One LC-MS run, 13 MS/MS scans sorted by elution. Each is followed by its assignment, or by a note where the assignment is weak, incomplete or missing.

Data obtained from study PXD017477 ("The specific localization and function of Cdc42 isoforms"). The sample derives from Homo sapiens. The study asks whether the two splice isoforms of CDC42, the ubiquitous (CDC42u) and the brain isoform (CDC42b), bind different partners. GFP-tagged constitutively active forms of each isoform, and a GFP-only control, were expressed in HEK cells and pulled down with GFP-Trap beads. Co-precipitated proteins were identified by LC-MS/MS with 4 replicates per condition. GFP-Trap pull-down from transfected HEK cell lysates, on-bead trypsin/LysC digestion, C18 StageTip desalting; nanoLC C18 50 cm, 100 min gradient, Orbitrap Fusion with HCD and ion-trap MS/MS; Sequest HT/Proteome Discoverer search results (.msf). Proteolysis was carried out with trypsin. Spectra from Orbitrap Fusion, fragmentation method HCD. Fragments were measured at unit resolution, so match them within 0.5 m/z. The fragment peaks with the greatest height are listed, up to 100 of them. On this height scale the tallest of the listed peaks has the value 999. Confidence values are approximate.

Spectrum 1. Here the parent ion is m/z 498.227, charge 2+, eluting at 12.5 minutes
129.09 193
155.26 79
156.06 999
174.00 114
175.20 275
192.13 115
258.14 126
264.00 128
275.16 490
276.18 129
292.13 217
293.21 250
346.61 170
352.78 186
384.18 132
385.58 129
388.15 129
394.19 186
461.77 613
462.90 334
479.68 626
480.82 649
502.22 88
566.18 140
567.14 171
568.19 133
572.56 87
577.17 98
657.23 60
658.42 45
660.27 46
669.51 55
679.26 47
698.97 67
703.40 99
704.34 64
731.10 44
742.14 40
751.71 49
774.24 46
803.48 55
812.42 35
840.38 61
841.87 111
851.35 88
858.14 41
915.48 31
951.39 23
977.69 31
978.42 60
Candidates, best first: no confident match

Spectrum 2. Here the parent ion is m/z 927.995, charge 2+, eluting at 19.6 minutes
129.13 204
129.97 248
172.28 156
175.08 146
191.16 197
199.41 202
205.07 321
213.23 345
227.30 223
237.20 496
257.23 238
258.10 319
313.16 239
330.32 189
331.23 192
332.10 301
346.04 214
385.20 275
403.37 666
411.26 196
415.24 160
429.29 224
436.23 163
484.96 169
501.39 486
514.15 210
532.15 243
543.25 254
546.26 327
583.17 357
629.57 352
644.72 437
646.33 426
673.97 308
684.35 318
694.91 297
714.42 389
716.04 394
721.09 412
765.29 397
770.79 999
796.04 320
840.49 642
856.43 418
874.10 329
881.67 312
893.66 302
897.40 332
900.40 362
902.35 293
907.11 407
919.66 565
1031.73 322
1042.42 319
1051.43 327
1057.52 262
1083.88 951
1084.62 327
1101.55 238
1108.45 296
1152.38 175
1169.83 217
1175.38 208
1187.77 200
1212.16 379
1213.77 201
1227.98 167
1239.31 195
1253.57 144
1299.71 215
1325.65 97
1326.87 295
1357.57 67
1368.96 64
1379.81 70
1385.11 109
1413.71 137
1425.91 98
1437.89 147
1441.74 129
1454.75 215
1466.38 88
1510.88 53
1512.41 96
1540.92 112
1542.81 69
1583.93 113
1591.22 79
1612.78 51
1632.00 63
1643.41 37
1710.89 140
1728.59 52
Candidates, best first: unknown

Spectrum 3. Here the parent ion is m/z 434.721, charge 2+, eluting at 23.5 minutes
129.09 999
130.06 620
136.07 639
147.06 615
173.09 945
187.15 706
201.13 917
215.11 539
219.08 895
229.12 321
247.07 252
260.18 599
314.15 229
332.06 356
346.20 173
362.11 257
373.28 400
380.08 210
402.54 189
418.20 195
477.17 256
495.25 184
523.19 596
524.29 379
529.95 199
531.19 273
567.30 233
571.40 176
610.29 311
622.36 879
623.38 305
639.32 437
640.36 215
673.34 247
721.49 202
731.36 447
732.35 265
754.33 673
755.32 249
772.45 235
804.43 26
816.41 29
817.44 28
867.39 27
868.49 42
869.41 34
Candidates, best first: unknown

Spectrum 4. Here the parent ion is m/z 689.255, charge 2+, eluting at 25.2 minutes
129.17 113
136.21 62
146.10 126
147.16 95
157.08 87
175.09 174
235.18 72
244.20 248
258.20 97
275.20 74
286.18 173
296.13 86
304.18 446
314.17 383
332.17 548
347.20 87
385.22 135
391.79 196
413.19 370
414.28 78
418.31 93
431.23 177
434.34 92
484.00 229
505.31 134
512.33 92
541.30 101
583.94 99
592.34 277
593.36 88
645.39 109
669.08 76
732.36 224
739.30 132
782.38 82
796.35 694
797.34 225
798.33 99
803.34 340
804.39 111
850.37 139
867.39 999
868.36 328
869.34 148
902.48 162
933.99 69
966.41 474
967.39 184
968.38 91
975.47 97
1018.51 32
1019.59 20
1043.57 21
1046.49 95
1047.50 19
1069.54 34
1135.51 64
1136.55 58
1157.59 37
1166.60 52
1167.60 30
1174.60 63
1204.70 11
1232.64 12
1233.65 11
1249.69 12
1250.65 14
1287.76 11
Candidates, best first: none found

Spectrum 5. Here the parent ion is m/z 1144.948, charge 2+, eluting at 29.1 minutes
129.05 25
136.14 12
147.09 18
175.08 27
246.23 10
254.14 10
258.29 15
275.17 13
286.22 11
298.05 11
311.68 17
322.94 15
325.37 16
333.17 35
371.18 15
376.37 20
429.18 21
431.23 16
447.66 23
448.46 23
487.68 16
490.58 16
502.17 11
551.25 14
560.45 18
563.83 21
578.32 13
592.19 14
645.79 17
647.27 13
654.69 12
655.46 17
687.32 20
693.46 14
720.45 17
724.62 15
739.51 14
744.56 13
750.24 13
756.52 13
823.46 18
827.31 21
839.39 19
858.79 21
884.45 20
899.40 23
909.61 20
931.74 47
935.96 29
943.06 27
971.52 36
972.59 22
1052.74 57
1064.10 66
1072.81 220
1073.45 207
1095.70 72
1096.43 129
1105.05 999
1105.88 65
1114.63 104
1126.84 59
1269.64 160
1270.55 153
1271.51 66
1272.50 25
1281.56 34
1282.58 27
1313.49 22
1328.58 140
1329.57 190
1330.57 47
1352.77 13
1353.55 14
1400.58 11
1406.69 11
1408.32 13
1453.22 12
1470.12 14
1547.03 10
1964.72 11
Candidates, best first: none found

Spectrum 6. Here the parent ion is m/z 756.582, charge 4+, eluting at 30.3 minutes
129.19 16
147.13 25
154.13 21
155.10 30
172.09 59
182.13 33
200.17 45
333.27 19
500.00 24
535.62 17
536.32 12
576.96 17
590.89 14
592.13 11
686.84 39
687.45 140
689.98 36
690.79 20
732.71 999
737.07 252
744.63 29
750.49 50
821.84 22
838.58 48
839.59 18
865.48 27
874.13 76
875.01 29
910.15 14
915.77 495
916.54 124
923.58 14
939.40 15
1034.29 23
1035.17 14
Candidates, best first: unidentified

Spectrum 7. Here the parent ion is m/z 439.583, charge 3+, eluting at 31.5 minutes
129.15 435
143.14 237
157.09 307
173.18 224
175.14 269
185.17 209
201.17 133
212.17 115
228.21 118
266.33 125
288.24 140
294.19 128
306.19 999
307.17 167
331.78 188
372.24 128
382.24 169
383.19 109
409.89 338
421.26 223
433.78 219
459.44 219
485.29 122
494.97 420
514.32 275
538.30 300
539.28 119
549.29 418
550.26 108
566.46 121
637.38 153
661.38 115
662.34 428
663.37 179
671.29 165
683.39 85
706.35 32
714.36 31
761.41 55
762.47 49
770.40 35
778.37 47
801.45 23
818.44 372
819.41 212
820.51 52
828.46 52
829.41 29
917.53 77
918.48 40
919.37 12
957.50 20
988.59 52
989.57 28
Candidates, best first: unassigned

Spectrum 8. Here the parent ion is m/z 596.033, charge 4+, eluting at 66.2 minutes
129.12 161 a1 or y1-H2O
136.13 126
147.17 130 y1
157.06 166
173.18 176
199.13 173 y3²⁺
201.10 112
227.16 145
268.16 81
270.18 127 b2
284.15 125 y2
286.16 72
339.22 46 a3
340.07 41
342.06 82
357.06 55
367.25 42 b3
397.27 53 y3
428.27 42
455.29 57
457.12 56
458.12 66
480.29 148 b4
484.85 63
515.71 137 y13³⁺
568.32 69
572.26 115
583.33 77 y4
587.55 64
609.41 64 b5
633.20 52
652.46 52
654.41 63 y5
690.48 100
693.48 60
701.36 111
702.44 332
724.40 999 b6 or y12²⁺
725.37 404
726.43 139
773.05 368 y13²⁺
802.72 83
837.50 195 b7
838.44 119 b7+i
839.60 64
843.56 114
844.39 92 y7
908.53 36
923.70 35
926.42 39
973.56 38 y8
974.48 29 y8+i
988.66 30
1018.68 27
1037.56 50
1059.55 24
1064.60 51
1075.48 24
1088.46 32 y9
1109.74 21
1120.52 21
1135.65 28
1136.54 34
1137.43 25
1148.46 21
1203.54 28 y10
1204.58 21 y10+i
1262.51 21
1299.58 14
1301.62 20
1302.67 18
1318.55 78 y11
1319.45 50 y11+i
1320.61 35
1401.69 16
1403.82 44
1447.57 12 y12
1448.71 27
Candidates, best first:
#1 RIPLEDIPEDDDECSAWLHK | 0.90

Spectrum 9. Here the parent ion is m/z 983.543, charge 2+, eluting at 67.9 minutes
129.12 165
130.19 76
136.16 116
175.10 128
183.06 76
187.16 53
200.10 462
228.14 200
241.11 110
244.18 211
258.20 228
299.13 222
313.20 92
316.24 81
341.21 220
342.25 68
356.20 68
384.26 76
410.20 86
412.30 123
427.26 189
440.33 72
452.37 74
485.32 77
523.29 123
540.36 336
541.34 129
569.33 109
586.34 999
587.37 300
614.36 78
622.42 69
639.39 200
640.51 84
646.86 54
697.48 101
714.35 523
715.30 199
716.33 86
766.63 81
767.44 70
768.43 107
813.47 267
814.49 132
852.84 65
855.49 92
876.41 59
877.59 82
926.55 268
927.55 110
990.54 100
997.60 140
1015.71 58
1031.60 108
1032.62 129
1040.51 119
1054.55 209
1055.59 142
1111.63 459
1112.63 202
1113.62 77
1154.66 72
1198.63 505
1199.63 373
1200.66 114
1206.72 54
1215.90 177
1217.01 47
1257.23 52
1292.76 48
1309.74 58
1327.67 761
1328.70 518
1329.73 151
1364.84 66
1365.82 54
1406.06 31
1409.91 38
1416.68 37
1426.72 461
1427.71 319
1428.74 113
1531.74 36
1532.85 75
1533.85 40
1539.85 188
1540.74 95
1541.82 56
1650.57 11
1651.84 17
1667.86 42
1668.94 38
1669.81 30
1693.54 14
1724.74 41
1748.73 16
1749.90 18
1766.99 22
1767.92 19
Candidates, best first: none found

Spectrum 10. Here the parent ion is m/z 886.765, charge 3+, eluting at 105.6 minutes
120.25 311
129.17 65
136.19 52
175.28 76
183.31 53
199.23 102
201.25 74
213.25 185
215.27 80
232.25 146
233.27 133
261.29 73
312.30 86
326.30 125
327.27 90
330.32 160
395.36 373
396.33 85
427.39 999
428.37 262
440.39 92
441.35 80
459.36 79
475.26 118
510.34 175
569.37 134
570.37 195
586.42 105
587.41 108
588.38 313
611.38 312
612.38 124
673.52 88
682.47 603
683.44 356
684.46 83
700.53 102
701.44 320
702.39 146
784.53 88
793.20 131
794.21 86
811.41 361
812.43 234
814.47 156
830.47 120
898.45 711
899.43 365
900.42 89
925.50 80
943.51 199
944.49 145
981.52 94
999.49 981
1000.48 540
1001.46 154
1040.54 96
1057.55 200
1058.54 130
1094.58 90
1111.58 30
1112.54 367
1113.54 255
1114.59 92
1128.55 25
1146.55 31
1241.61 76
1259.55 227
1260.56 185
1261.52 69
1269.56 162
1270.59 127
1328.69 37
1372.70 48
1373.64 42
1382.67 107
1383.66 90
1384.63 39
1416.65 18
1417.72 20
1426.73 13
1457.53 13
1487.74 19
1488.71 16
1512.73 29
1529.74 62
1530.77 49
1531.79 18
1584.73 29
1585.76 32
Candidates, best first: no reliable match

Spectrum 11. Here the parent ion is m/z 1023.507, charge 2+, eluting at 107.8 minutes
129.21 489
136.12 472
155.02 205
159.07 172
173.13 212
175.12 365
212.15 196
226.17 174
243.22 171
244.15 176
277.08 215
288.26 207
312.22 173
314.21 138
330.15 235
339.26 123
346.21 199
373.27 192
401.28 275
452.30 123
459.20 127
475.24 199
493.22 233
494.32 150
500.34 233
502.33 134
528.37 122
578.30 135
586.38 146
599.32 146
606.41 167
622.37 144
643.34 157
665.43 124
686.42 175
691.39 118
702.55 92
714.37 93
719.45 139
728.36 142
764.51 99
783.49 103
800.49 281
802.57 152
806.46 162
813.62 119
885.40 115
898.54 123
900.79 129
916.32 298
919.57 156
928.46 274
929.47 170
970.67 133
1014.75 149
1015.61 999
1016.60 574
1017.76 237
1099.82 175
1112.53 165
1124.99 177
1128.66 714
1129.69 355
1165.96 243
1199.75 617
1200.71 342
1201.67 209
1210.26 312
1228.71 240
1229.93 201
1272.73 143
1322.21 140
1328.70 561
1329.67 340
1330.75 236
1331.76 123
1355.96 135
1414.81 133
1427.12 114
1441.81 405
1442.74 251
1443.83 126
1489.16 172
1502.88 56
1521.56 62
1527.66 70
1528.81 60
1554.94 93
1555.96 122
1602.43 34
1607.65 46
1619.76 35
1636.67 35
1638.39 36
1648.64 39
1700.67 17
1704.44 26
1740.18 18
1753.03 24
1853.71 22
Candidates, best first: no reliable match

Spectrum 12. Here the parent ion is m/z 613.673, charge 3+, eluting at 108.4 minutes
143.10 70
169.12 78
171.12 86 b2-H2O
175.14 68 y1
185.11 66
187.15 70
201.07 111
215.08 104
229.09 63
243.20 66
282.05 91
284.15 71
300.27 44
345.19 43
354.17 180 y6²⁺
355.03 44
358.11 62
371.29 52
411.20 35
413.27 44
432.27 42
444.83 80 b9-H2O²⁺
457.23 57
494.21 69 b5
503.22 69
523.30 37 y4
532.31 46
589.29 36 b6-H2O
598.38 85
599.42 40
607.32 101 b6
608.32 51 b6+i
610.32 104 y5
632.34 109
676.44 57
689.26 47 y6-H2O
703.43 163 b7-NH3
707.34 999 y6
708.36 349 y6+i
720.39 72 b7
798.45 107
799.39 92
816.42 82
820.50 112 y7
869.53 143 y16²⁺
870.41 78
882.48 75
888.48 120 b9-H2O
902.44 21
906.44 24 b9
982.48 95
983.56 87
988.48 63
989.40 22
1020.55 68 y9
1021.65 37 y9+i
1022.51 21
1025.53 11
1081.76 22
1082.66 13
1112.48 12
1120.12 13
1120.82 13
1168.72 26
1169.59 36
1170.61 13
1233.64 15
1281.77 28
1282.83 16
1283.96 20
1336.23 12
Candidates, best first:
#1 TSAAYLLVSLIPSNSFR | 0.99

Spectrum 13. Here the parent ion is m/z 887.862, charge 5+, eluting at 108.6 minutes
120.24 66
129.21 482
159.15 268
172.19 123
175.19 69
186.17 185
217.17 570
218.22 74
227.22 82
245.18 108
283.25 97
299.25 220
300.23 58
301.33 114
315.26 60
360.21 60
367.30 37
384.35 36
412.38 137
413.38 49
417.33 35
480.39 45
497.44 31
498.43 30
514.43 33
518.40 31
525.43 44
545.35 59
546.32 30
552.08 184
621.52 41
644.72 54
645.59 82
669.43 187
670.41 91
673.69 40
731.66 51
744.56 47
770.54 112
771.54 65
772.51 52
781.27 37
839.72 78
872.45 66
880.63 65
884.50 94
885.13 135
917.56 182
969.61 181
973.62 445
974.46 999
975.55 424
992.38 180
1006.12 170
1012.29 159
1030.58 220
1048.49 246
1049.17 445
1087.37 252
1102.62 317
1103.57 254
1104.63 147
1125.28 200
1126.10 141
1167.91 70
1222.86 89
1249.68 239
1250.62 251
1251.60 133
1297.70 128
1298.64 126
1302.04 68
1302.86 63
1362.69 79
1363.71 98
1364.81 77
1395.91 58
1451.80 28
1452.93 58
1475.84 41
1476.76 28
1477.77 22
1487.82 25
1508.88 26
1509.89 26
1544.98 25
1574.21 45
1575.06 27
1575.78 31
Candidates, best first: no confident match